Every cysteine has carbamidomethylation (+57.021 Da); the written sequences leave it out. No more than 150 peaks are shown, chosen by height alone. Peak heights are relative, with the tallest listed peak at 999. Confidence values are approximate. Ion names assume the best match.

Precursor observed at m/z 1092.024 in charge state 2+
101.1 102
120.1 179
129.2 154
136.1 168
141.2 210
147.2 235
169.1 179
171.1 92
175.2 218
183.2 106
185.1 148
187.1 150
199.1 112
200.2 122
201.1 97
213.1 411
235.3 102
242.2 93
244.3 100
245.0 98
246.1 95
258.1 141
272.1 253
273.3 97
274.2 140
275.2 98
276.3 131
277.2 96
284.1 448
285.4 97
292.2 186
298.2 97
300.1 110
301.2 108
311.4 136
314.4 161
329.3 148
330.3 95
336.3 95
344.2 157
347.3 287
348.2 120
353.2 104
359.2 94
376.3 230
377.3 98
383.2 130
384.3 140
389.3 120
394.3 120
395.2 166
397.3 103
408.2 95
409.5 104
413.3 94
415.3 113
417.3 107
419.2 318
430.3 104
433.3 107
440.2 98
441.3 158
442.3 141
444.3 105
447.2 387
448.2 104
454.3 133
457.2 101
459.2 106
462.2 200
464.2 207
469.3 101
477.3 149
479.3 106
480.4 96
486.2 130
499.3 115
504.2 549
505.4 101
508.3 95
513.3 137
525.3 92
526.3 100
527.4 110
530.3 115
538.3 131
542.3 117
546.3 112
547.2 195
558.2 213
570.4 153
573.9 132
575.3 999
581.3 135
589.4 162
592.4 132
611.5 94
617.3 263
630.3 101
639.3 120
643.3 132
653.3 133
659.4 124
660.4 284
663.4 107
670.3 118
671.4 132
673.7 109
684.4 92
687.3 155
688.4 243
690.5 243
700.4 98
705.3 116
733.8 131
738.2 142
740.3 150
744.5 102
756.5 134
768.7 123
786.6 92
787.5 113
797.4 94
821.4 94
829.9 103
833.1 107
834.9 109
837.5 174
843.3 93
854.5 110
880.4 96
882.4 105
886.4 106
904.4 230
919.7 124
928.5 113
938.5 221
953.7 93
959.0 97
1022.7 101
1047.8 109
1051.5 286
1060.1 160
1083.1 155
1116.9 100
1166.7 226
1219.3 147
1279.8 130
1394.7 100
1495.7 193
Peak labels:
* 120.1 = immonium F
* 136.1 = immonium Y
* 141.2 = a_2
* 147.2 = y_1
* 169.1 = b_2
* 284.1 = b_3
* 347.3 = y_3
* 419.2 = a_4
* 447.2 = b_4
* 448.2 = b_4 13C
* 462.2 = y_4
* 547.2 = a_5
* 558.2 = b_5-NH3 or y_5-NH3
* 575.3 = b_5 or y_5
* 660.4 = a_6
* 670.3 = b_6-H2O
* 688.4 = b_6
* 690.5 = y_6
* 837.5 = y_7
* 886.4 = b_8-H2O
* 904.4 = b_8
* 938.5 = y_8
* 1051.5 = y_9
* 1083.1 = p-H2O^2+
* 1166.7 = y_10
* 1394.7 = y_12
* 1495.7 = y_13
Call: APDYQITDIDLTFDLDAEK
Probability correct: 99%
Not ruled out: n/a
Modified residues: none; Formula: C97H147N21O36; Monoisotopic mass: 2182.0318 Da; Order not shown by the fragments: A1-P2, Q5-I6, D14-L15, A17-E18

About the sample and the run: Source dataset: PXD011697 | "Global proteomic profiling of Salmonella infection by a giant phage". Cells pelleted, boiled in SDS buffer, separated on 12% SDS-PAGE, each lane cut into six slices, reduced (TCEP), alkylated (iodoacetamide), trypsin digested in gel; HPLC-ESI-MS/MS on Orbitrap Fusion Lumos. The sample: organism: Salmonella enterica serovar Typhimurium; material: cells; medium: M9CA medium with glucose. The proteins had been digested by trypsin. Recorded on Orbitrap Fusion Lumos. The fragment scans are low resolution (about ±0.5 m/z).